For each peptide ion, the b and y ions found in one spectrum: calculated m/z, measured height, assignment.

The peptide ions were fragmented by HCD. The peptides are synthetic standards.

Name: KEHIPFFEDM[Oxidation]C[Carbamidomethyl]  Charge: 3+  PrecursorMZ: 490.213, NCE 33
{179.048, 100.0} <y1> / {198.106, 3.0} <b3++> / {254.648, 3.0} <b4++> / {258.145, 5.0} <b2> / {303.174, 7.0} <b5++> /
{326.084, 5.0} <y2> / {376.708, 13.0} <b6++> / {395.204, 47.0} <b3> / {441.111, 3.0} <y3> / {450.242, 18.0} <b7++> /
{508.288, 66.0} <b4> / {514.764, 16.0} <b8++> / {572.277, 39.0} <b9++> / {605.341, 3.0} <b5> / {645.795, 3.0} <b10++> /
{752.409, 8.0} <b6> / {899.477, 4.0} <b7> / {1143.547, 4.0} <b9>

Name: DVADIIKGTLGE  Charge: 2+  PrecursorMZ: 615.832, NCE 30
{148.060, 25.0} <y1> / {205.082, 34.0} <y2> / {215.103, 100.0} <b2> / {286.140, 21.0} <b3> / {401.167, 46.0} <b4> /
{415.753, 5.0} <y8++> / {476.235, 6.0} <y5> / {514.251, 23.0} <b5> / {604.330, 45.0} <y6> / {627.335, 6.0} <b6> /
{717.414, 64.0} <y7> / {830.498, 27.0} <y8> / {913.499, 9.0} <b9> / {945.525, 38.0} <y9> / {1016.562, 64.0} <y10> /
{1026.583, 4.0} <b10>

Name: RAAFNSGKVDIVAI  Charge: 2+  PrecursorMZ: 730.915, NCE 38
{132.102, 6.0} <y1> / {203.139, 8.0} <y2> / {228.146, 2.0} <b2> / {299.183, 5.0} <b3> / {302.207, 1.0} <y3> /
{416.725, 6.0} <b8++> / {446.251, 8.0} <b4> / {466.259, 40.0} <b9++> / {523.773, 100.0} <b10++> / {560.294, 18.0} <b5> /
{580.315, 13.0} <b11++> / {629.849, 4.0} <b12++> / {647.326, 15.0} <b6> / {704.347, 55.0} <b7> / {832.442, 26.0} <b8> /
{931.511, 9.0} <b9> / {1046.538, 36.0} <b10> / {1159.622, 4.0} <b11>

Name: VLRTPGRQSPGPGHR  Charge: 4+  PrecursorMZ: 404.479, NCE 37
{175.119, 73.0} <y1> / {213.160, 7.0} <b2> / {233.630, 39.0} <y4++> / {312.178, 28.0} <y2> / {369.199, 100.0} <y3> /
{369.261, 10.0} <b3> / {390.746, 38.0} <b7++> / {454.775, 21.0} <b8++> / {466.252, 76.0} <y4> / {468.252, 6.0} <y13+++> /
{498.291, 81.0} <b9++> / {505.947, 11.0} <y14+++> / {523.274, 34.0} <y5> / {524.773, 6.0} <y10++> / {573.300, 8.0} <y11++> /
{575.328, 62.0} <b11++> / {620.326, 8.0} <y6> / {652.365, 6.0} <b13++>